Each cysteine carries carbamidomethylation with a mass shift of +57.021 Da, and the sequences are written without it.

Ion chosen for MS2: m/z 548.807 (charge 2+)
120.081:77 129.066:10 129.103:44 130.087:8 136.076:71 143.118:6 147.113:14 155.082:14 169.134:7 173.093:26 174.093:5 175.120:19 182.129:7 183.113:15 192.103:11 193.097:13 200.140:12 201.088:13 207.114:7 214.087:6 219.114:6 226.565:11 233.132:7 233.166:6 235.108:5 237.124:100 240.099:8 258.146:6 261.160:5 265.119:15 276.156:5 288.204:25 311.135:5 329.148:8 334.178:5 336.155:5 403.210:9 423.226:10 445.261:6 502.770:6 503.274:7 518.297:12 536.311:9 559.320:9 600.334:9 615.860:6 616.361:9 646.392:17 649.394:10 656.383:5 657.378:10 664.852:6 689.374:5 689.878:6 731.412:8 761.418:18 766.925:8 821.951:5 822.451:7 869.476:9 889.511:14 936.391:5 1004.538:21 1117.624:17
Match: QVGYILFEK, 99%
Mods: none
Molecular formula: C53H81N11O14
Matched intensity: 34%
Backbone bonds with an ion: 6 of 8
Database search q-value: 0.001
Protein match: DNA polymerase I (polA, H9UAM5)
Organism: Fervidobacterium pennivorans
Measured neutral mass: 1095.599 Da
Residues whose order the peaks leave open: Q1-V2, G3-Y4
Annotation: 147.113 y1+ +K | 276.156 y2+ +E | 423.226 y3+ +F | 536.311 y4+ +L | 649.394 y5+ +I | 869.476 y7+ +GY | 129.103 y1-H2O+ | 130.087 y1-NH3+ | 258.146 y2-H2O+ | 518.297 y4-H2O+ | 656.383 b6-H2O+ | 200.140 a2+ | 334.178 int(GYI) | 120.081 immonium F | 136.076 immonium Y

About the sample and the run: Organism(s): Fervidobacterium pennivorans DSM 9078. Experimental condition: strain: DSM 9078; genome: CP003260. Digestion was done with trypsin. Which instrument? Orbitrap Exploris 480.